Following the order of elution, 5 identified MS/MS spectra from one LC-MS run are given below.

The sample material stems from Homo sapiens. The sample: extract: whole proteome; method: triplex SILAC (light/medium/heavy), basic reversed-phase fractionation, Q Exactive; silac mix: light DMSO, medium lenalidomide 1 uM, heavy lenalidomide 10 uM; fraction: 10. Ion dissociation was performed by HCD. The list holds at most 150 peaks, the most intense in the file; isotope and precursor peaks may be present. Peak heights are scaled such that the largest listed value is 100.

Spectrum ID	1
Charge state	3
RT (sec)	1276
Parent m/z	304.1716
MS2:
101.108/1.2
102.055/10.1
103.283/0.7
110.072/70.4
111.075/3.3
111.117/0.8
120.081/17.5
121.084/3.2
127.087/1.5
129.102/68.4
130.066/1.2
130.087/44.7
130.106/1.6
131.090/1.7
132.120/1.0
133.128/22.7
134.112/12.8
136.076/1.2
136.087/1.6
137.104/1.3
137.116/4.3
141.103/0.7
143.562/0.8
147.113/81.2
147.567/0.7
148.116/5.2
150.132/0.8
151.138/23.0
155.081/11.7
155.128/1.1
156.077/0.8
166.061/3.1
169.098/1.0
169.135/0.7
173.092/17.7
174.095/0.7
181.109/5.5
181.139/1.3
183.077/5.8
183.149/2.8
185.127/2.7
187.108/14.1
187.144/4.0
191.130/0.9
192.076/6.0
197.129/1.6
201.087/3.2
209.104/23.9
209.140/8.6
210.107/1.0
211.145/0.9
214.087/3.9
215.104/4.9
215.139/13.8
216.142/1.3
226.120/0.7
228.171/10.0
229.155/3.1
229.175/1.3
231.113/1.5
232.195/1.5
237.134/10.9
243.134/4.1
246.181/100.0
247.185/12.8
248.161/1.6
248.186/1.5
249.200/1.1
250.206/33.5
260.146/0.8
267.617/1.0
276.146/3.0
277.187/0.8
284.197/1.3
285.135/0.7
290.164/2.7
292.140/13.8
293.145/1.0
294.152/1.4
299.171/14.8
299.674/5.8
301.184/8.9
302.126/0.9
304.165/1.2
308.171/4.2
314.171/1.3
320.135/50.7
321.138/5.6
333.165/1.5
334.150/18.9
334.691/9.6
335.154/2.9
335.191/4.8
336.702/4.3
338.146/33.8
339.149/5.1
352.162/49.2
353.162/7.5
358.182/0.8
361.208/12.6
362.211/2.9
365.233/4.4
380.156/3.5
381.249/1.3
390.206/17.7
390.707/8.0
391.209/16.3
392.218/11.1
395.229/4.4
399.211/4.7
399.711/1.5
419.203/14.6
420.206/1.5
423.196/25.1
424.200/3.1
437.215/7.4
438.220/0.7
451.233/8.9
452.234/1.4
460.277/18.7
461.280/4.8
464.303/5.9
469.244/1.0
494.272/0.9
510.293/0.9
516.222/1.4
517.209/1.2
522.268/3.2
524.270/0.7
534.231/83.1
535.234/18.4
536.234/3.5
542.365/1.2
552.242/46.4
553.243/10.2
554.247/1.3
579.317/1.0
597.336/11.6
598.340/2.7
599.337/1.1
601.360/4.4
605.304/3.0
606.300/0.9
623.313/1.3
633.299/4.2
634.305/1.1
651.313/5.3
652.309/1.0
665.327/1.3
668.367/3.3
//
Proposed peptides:
1. IEAHVDVK (0.99)
Annotated peaks:
101.108: K immonium
102.055: E immonium
110.072: H immonium
111.075: H immonium 13C
129.102: y1-H2O
130.087: y1-NH3
130.106: y1-H2O 13C
131.090: y1-NH3 13C
147.113: y1
148.116: y1 13C
181.109: y3++
215.139: a2
216.142: a2 13C
226.120: b4++
228.171: y2-H2O
229.155: y2-NH3
229.175: y2-H2O 13C
243.134: b2
246.181: y2
247.185: y2 13C
248.186: y2 13C2
290.164: y5-H2O++
299.171: y5++
299.674: y5++ 13C
308.171: int(AHV)
314.171: b3
320.135: int(EAH-H2O)
321.138: int(EAH-H2O) 13C
333.165: b6++
334.691: y6++
335.191: y6++ 13C
338.146: int(EAH)
339.149: int(EAH) 13C
352.162: int(HVD)
353.162: int(HVD) 13C
361.208: y3
362.211: y3 13C
390.206: y7-H2O++
390.707: y7-H2O++ 13C
399.211: y7++
399.711: y7++ 13C
423.196: int(AHVD)
424.200: int(AHVD) 13C
437.215: int(EAHV)
438.220: int(EAHV) 13C
451.233: b4
452.234: b4 13C
460.277: y4
461.280: y4 13C
597.336: y5
598.340: y5 13C
665.327: b6
668.367: y6

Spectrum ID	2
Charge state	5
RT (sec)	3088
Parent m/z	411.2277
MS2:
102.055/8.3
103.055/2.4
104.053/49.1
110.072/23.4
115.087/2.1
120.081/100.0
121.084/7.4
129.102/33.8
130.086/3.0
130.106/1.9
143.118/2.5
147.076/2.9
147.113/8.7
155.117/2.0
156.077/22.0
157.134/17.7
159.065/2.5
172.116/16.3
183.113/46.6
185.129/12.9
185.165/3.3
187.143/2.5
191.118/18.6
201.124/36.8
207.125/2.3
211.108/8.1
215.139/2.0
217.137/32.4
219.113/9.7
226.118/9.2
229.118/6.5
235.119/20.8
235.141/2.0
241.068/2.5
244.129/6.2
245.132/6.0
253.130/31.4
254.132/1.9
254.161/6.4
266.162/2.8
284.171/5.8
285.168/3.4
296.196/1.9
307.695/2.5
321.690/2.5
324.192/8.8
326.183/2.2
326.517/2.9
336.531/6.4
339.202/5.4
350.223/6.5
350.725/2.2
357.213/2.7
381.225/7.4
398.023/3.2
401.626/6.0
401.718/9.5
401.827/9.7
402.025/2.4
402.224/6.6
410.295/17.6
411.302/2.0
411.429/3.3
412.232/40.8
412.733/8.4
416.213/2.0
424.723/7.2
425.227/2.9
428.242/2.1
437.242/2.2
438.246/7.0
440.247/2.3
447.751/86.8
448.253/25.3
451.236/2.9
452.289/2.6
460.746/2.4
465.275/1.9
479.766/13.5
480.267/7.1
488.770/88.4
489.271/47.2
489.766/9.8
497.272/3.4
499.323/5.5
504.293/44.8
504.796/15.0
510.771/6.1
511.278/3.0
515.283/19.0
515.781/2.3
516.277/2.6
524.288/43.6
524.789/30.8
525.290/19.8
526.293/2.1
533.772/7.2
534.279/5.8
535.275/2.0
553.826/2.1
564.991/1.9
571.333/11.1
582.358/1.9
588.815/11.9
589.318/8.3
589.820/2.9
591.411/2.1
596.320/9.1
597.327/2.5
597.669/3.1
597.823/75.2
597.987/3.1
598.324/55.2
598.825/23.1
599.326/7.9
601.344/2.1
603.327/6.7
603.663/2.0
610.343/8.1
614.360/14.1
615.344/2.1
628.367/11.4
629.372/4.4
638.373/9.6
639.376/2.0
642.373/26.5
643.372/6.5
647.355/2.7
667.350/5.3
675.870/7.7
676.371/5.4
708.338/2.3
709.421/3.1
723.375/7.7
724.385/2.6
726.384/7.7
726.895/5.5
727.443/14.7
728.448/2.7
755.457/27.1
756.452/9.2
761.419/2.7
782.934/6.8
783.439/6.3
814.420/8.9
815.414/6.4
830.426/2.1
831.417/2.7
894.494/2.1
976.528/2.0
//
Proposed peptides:
1. MLDKLTGVFAPRPSTGPHK (0.99)
Annotated peaks:
104.053: M immonium
110.072: H immonium
120.081: F immonium
121.084: F immonium 13C
129.102: y1-H2O
130.086: y1-NH3
130.106: y1-H2O 13C
147.113: y1
187.143: int(LT-CO)
191.118: y3++
201.124: int(LD-CO)
207.125: int(PH-CO)
215.139: int(LT)
217.137: a2
219.113: int(FA)
229.118: int(LD)
235.119: int(PH)
244.129: int(DK)
254.161: int(PR)
266.162: y2-H2O
284.171: y2
326.183: y9+++
357.213: int(LDK)
381.225: y3
438.246: y4
440.247: y8++
479.766: y9-H2O++
480.267: y9-H2O++ 13C
488.770: y9++
489.271: y9++ 13C
515.283: y10-H2O++
515.781: y10-H2O++ 13C
524.288: y10++
524.789: y10++ 13C
525.290: y10++ 13C2
564.991: y16+++
588.815: y11-H2O++
589.318: y11-H2O++ 13C
589.820: y11-H2O++ 13C2
597.823: y11++
598.324: y11++ 13C
598.825: y11++ 13C2
599.326: y11++ 13C3
601.344: b5
603.327: y17+++
603.663: y17+++ 13C
647.355: y12++
667.350: y13-NH3++
675.870: y13++
676.371: y13++ 13C
723.375: y7
724.385: y7 13C
726.384: y14++
782.934: y15++
783.439: y15++ 13C
976.528: y9

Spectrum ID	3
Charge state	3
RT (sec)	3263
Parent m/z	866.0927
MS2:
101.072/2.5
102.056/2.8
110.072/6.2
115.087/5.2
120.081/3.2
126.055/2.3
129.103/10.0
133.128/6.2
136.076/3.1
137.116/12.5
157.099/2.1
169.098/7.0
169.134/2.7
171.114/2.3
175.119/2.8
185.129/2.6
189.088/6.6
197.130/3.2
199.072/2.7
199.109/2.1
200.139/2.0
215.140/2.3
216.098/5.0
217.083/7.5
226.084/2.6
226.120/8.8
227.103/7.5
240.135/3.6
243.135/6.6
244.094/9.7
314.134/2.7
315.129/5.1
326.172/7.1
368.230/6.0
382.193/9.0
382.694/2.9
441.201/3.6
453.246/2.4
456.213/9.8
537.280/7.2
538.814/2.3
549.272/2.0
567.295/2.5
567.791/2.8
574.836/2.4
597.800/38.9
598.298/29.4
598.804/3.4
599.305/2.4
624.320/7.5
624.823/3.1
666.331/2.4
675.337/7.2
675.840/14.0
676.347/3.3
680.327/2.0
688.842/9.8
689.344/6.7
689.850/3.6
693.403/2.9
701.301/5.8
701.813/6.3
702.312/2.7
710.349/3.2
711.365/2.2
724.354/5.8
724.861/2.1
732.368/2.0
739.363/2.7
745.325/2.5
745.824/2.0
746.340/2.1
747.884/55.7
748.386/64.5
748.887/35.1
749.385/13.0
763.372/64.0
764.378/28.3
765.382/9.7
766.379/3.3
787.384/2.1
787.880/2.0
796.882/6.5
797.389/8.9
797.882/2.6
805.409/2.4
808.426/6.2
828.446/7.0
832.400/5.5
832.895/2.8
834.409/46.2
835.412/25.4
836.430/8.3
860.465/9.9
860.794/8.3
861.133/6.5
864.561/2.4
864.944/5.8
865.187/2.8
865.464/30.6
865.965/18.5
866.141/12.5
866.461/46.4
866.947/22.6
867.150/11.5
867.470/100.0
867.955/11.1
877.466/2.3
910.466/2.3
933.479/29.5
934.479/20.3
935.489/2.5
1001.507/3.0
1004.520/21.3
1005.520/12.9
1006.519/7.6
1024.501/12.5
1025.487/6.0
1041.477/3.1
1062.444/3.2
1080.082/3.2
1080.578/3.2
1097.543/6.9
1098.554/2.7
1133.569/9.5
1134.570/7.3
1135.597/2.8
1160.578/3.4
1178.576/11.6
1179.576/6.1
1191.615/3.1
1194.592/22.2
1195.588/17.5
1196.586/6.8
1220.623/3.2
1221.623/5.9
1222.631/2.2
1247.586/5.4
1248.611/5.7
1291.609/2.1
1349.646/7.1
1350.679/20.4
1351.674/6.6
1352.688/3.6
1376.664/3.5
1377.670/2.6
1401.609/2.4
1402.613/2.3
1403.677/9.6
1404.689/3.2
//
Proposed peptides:
1. SEPAAKPEVDPVENEAVAPEFTNR (0.99)
Annotated peaks:
102.056: E immonium
120.081: F immonium
175.119: y1
189.088: a2
199.072: b2-H2O
217.083: b2
240.135: int(PAA)
314.134: b3
315.129: int(NEA)
326.172: int(PEV)
368.230: int(PAAK)
382.193: y6++
382.694: y6++ 13C
441.201: int(PEVD)
456.213: b5
537.280: y4
567.295: y10++
666.331: y5
675.337: b13++
680.327: y12-NH3++
688.842: y12++
689.344: y12++ 13C
689.850: y12++ 13C2
732.368: b14++
746.340: y6-NH3
763.372: y6
764.378: y6 13C
765.382: y6 13C2
766.379: y6 13C3
796.882: b15++
797.389: b15++ 13C
832.400: b16++
832.895: b16++ 13C
834.409: y7
835.412: y7 13C
933.479: y8
934.479: y8 13C
935.489: y8 13C2
1004.520: y9
1005.520: y9 13C
1006.519: y9 13C2
1024.501: b10
1097.543: y20-H2O++
1133.569: y10
1134.570: y10 13C
1220.623: b12
1349.646: b13
1376.664: y12
1377.670: y12 13C

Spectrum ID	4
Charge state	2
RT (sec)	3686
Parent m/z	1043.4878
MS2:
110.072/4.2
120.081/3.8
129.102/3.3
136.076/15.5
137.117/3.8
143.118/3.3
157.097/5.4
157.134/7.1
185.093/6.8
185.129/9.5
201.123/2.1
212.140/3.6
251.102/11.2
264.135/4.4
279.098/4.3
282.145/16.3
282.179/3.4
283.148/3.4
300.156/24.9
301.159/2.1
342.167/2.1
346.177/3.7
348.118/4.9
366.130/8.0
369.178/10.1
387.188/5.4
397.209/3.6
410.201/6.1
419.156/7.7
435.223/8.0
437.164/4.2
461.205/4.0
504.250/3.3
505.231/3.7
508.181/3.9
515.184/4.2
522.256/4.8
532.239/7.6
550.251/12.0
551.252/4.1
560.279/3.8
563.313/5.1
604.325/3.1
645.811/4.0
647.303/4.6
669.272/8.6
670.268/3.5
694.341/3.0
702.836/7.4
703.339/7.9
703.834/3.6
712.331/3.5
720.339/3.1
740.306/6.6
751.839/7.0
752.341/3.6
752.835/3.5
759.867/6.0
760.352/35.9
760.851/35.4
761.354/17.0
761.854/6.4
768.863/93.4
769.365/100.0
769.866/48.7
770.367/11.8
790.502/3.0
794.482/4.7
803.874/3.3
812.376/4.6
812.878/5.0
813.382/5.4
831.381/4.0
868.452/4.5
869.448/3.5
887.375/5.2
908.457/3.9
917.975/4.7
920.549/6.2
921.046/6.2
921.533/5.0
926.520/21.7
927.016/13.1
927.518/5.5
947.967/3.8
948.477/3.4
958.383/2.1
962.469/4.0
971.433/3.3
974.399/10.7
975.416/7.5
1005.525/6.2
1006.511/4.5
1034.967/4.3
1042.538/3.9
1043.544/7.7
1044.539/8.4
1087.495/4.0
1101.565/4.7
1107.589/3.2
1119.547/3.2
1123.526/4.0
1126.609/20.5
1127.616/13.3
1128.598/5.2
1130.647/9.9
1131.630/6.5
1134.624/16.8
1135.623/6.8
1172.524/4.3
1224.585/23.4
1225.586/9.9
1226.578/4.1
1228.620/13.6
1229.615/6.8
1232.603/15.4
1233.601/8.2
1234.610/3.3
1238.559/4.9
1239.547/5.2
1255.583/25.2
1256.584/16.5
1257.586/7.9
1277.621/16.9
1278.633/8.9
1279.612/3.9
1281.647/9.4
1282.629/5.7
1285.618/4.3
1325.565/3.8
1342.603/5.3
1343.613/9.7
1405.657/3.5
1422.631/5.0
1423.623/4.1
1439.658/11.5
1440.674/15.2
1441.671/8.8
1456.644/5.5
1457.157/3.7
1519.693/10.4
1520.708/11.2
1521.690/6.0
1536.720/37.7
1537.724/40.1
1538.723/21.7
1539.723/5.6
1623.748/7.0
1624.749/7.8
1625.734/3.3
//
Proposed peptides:
1. LADYSPPSPALSFAHNGNNN (0.99)
Annotated peaks:
110.072: H immonium
120.081: F immonium
136.076: Y immonium
157.097: int(SP-CO)
157.134: a2
185.093: int(SP)
185.129: b2
201.123: int(LS)
251.102: int(YS)
279.098: int(DY)
282.145: b3-H2O
282.179: int(PAL)
283.148: b3-H2O 13C
300.156: b3
301.159: b3 13C
348.118: int(DYS-H2O)
366.130: int(DYS)
369.178: int(SPPS)
437.164: int(ADYS)
515.184: y5-NH3
522.256: a5
532.239: b5-H2O
550.251: b5
551.252: b5 13C
647.303: b6
669.272: y6
720.339: y14++
740.306: y7
760.352: y15-NH3++
760.851: y15-NH3++ 13C
761.354: y15-NH3++ 13C2
761.854: y15-NH3++ 13C3
768.863: y15++
769.365: y15++ 13C
769.866: y15++ 13C2
770.367: y15++ 13C3
803.874: y16-NH3++
812.376: y16++
812.878: y16++ 13C
813.382: b8-H2O
831.381: b8
887.375: y8
974.399: y9
1034.967: prec-NH3++
1087.495: y10
1238.559: y12-NH3
1255.583: y12
1256.584: y12 13C
1257.586: y12 13C2
1342.603: y13
1422.631: y14-NH3
1423.623: y14-NH3 13C
1439.658: y14
1519.693: y15-NH3
1520.708: y15-NH3 13C
1536.720: y15
1537.724: y15 13C
1538.723: y15 13C2
1539.723: y15 13C3
1623.748: y16
1624.749: y16 13C

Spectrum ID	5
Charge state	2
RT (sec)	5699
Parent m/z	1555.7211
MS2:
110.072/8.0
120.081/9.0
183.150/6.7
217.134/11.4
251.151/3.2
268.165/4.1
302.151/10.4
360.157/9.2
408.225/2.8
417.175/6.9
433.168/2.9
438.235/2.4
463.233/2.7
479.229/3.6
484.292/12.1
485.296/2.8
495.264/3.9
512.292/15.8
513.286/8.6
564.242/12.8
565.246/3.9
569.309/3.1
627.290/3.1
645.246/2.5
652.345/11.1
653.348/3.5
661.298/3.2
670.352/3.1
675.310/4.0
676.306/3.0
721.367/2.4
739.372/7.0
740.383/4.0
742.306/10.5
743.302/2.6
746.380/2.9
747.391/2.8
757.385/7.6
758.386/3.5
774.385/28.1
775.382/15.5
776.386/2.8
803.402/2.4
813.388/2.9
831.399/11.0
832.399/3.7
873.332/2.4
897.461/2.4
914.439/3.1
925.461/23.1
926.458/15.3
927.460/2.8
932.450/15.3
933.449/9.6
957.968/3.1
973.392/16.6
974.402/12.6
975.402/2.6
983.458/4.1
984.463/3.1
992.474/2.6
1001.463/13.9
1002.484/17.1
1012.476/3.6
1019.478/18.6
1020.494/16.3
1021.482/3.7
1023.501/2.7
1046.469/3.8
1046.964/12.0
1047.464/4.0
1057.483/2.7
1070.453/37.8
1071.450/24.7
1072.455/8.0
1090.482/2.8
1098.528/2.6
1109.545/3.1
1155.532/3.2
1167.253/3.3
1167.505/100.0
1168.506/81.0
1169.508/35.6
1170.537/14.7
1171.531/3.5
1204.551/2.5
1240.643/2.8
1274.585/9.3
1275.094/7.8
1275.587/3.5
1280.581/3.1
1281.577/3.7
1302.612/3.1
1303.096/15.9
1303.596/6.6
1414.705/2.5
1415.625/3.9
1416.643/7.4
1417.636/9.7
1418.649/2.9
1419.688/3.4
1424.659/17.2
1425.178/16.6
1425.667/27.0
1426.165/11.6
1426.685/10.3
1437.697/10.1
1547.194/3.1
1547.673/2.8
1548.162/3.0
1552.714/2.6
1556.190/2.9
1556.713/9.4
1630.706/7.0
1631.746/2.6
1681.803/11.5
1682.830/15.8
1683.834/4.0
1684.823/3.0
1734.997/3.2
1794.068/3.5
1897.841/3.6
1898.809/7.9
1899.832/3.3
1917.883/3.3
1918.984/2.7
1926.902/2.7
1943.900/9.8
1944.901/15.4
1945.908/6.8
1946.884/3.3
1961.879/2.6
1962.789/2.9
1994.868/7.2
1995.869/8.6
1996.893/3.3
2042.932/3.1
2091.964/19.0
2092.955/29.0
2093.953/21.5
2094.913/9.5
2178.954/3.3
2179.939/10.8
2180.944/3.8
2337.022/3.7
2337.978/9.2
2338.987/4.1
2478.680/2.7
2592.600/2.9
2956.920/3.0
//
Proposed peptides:
1. FDPFGPIGTSPPGPNPDHLPPPGYDDMYL (0.99)
Annotated peaks:
110.072: H immonium
120.081: F immonium
251.151: int(HL)
268.165: int(GPI)
302.151: int(PFG)
360.157: b3
417.175: int(DPFG)
433.168: int(PGYD)
564.242: b5
565.246: b5 13C
569.309: int(PFGPIG)
645.246: int(PPGYDD)
661.298: b6
746.380: a7
774.385: b7
775.382: b7 13C
776.386: b7 13C2
803.402: a8
813.388: b8-H2O
831.399: b8
832.399: b8 13C
914.439: b9-H2O
932.450: b9
933.449: b9 13C
973.392: y8
974.402: y8 13C
975.402: y8 13C2
1001.463: b10-H2O
1012.476: b20-NH3++
1019.478: b10
1046.469: y19++
1070.453: y9
1071.450: y9 13C
1072.455: y9 13C2
1098.528: b11-H2O
1109.545: b22-NH3++
1167.505: y10
1168.506: y10 13C
1169.508: y10 13C2
1280.581: y11
1281.577: y11 13C
1302.612: y25++
1417.636: y12
1418.649: y12 13C
1424.659: y27++
1547.194: prec-NH3++
1897.841: y17
1926.902: b19-NH3
1943.900: b19
1944.901: b19 13C
1945.908: b19 13C2
1994.868: y18
1995.869: y18 13C
2091.964: y19
2092.955: y19 13C
2093.953: y19 13C2
2178.954: y20
2337.022: y22